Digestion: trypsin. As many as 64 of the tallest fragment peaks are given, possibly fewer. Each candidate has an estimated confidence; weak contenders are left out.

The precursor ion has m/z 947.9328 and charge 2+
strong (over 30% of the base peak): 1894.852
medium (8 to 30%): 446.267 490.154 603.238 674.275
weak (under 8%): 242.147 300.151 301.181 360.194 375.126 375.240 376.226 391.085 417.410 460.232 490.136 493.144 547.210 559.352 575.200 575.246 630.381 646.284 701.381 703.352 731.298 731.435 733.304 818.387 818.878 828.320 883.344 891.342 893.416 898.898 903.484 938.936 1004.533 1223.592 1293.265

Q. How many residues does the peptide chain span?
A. A total of 18 residues.

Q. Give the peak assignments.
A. {"y3 +LSR": 375.240, "y4 +A": 446.267, "y5 +I": 559.352, "y6 +A": 630.381, "y7 +T": 731.435, "y9 +GD": 903.484, "y10 +T": 1004.533, "y14++": 703.352, "y16++ +DD": 818.387, "b3 +VC[Carbamidomethyl]D": 375.126, "b4 +D": 490.154, "b5 +I": 603.238, "b6 +A": 674.275, "b7 +G": 731.298, "b8 +C[Carbamidomethyl]": 891.342, "a5": 575.246, "a6": 646.284, "p-H2O++": 938.936, "p": 1894.852, "internal IAG": 242.147, "internal DIA": 300.151}

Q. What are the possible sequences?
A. VC[Carbamidomethyl]DDIAGC[Carbamidomethyl]TGDTAIALSR
Confidence: 99%